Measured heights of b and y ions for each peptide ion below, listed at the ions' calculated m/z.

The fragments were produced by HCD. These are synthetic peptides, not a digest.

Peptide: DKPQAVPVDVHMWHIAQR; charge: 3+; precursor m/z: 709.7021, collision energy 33
175.119 / 163 <y1>; 244.129 / 86 <b2>; 303.178 / 37 <y2>; 312.682 / 33 <y5++>; 374.215 / 162 <y3>
405.722 / 15 <y6++>; 471.242 / 84 <y7++>; 487.299 / 140 <y4>; 539.772 / 182 <y8++>; 540.278 / 123 <b5>
589.306 / 316 <y9++>; 593.814 / 59 <b11++>; 624.358 / 288 <y5>; 639.346 / 96 <b6>; 646.819 / 96 <y10++>
659.335 / 26 <b12++>; 696.354 / 35 <y11++>; 744.880 / 999 <y12++>; 794.414 / 205 <y13++>; 810.437 / 371 <y6>
829.933 / 224 <y14++>; 835.467 / 14 <b8>; 893.962 / 48 <y15++>; 941.477 / 309 <y7>; 942.489 / 252 <y16++>
950.494 / 64 <b9>; 1049.563 / 60 <b10>; 1078.536 / 181 <y8>; 1177.605 / 49 <y9>; 1186.621 / 16 <b11>
1292.632 / 34 <y10>; 1391.700 / 15 <y11>; 1488.753 / 57 <y12>

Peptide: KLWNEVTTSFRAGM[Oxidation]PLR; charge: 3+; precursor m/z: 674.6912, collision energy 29
175.119 / 337 <y1>; 242.186 / 180 <b2>; 288.203 / 84 <y2>; 385.256 / 39 <y3>; 428.266 / 104 <b3>
576.303 / 94 <y10++>; 626.827 / 135 <y11++>; 660.350 / 112 <y6>; 676.361 / 258 <y12++>; 740.882 / 203 <y13++>
797.904 / 408 <y14++>; 819.409 / 60 <b14++>; 890.944 / 999 <y15++>; 947.486 / 379 <y16++>

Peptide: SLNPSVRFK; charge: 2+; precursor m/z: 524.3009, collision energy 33
147.113 / 16 <y1>; 201.123 / 299 <b2>; 294.181 / 13 <y2>; 315.166 / 57 <b3>; 318.695 / 13 <y5++>
367.221 / 305 <y6++>; 412.219 / 3 <b4>; 424.243 / 147 <y7++>; 450.282 / 30 <y3>; 480.785 / 7 <y8++>
549.351 / 48 <y4>; 636.383 / 130 <y5>; 733.436 / 999 <y6>; 754.421 / 7 <b7>; 847.478 / 326 <y7>
901.489 / 3 <b8>

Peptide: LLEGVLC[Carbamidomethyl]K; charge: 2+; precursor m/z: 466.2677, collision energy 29
147.113 / 293 <y1>; 227.175 / 385 <b2>; 307.143 / 229 <y2>; 353.184 / 124 <y6++>; 409.726 / 38 <y7++>
420.228 / 151 <y3>; 519.296 / 103 <y4>; 576.317 / 361 <y5>; 705.360 / 999 <y6>; 818.444 / 222 <y7>

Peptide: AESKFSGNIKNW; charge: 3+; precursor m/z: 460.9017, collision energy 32
201.087 / 933 <b2>; 205.097 / 462 <y1>; 319.140 / 693 <y2>; 416.214 / 98 <b4>; 447.235 / 999 <y3>
483.246 / 109 <y8++>; 547.293 / 118 <y9++>; 560.319 / 261 <y4>; 563.282 / 113 <b5>; 590.809 / 337 <y10++>
655.330 / 74 <y11++>; 674.362 / 75 <y5>; 707.336 / 122 <b7>; 731.383 / 164 <y6>; 818.416 / 370 <y7>
821.379 / 156 <b8>; 934.463 / 68 <b9>; 965.484 / 352 <y8>

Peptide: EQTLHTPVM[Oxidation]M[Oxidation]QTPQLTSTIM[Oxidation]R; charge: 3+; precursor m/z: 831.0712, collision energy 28
175.119 / 50 <y1>; 258.108 / 26 <b2>; 527.255 / 90 <b9++>; 531.784 / 367 <y9++>; 600.773 / 36 <b10++>
609.299 / 116 <b5>; 623.318 / 147 <y5>; 710.347 / 204 <b6>; 715.326 / 126 <b12++>; 724.366 / 254 <y6>
837.450 / 205 <y7>; 906.468 / 142 <b8>; 965.508 / 49 <y8>; 1053.503 / 120 <b9>; 1062.561 / 999 <y9>
1163.609 / 119 <y10>; 1200.539 / 29 <b10>; 1328.597 / 29 <b11>; 1429.645 / 74 <b12>

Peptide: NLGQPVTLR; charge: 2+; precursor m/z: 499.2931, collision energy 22
175.119 / 17 <y1>; 228.134 / 549 <b2>; 285.156 / 95 <b3>; 288.203 / 14 <y2>; 293.190 / 34 <y5++>
357.219 / 14 <y6++>; 385.730 / 7 <y7++>; 389.251 / 45 <y3>; 413.214 / 232 <b4>; 442.272 / 46 <y8++>
488.319 / 13 <y4>; 510.267 / 4 <b5>; 585.372 / 999 <y5>; 609.336 / 12 <b6>; 710.383 / 3 <b7>
713.430 / 132 <y6>; 770.452 / 960 <y7>; 883.536 / 6 <y8>

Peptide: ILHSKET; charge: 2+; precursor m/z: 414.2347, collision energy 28
120.066 / 275 <y1>; 227.175 / 201 <b2>; 301.151 / 999 <y5++>; 354.706 / 88 <b6++>; 364.234 / 185 <b3>
377.203 / 134 <y3>; 464.235 / 467 <y4>; 579.361 / 40 <b5>; 601.294 / 771 <y5>; 708.404 / 49 <b6>
714.378 / 363 <y6>

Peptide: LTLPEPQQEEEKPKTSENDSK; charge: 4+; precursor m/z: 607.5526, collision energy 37
147.113 / 308 <y1>; 215.139 / 637 <b2>; 234.145 / 999 <y2>; 349.172 / 116 <y3>; 463.215 / 154 <y4>
503.246 / 222 <y9++>; 554.318 / 38 <b5>; 567.293 / 134 <y10++>; 592.257 / 73 <y5>; 625.297 / 622 <y16+++>
631.815 / 55 <y11++>; 679.289 / 185 <y6>; 696.336 / 137 <y12++>; 700.662 / 64 <y18+++>; 760.857 / 169 <y13++>
780.337 / 380 <y7>; 824.887 / 221 <y14++>; 888.916 / 127 <y15++>; 908.432 / 117 <y8>; 937.442 / 752 <y16++>
1001.964 / 34 <y17++>; 1005.485 / 732 <y9>; 1050.490 / 31 <y18++>; 1133.580 / 76 <y10>; 1262.622 / 54 <y11>
1391.665 / 50 <y12>; 1648.766 / 29 <y14>

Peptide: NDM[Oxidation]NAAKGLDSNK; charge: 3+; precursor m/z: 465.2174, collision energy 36
147.113 / 253 <y1>; 230.077 / 89 <b2>; 261.156 / 230 <y2>; 348.188 / 543 <y3>; 377.113 / 84 <b3>
381.211 / 143 <y7++>; 416.730 / 106 <y8++>; 452.248 / 115 <y9++>; 463.215 / 496 <y4>; 491.155 / 13 <b4>
509.270 / 123 <y10++>; 562.193 / 21 <b5>; 576.299 / 133 <y5>; 582.788 / 48 <y11++>; 633.320 / 999 <y6>
640.301 / 21 <y12++>; 761.415 / 245 <y7>; 832.452 / 190 <y8>; 903.489 / 76 <y9>; 1017.532 / 22 <y10>